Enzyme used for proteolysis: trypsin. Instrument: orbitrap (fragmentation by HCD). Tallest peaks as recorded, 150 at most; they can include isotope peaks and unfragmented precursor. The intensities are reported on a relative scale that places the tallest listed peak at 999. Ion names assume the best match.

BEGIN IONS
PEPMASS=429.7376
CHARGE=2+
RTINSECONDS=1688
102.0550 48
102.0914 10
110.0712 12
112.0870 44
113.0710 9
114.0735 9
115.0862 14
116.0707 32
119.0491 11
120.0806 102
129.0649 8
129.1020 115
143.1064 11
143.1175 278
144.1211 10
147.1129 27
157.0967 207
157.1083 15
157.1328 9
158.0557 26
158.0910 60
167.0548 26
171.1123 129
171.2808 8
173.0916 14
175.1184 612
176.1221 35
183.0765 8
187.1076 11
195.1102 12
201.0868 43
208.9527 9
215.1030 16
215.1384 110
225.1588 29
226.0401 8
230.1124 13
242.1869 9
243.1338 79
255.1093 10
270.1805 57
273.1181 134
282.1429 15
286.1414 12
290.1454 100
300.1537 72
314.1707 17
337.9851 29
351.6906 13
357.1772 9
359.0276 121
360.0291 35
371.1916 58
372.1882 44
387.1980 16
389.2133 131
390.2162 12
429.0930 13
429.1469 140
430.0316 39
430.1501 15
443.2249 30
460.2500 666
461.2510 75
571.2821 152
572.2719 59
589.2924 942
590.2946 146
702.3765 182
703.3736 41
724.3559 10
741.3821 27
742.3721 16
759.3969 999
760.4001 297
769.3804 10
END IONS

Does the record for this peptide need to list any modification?
Nope.

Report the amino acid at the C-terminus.
Residue: arginine (R).

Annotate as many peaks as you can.
mz,ion
102.0550,imm(E)
112.0870,imm(R-NH3)
129.1020,a2
143.1175,internal-GI-CO
144.1211,internal-GI-CO M+1
157.0967,b2
157.1083,y1-H2O
158.0910,y1-NH3
171.1123,internal-GI
173.0916,internal-EA-CO
175.1184,y1
176.1221,y1 M+1
183.0765,internal-EA-H2O
187.1076,internal-VD-CO
201.0868,internal-EA
215.1030,internal-VD
215.1384,internal-IE-CO
242.1869,a3
243.1338,internal-IE
270.1805,b3
273.1181,y2-NH3
282.1429,internal-GIE-H2O
286.1414,y5-H2O^2+
290.1454,y2
300.1537,internal-GIE
314.1707,internal-IEA
351.6906,y6^2+
371.1916,internal-GIEA
372.1882,y3-NH3
389.2133,y3
390.2162,y3 M+1
443.2249,y4-NH3
460.2500,y4
461.2510,y4 M+1
571.2821,y5-H2O
589.2924,y5
590.2946,y5 M+1
702.3765,y6
703.3736,y6 M+1
741.3821,y7-H2O
742.3721,y7-NH3
759.3969,y7
760.4001,y7 M+1

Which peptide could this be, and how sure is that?
VGIEAVDR
Est. probability: 0.99

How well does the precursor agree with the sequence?
The m/z should be 429.7376 in theory, so the error is 0.0 ppm.

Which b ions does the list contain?
b2 and b3.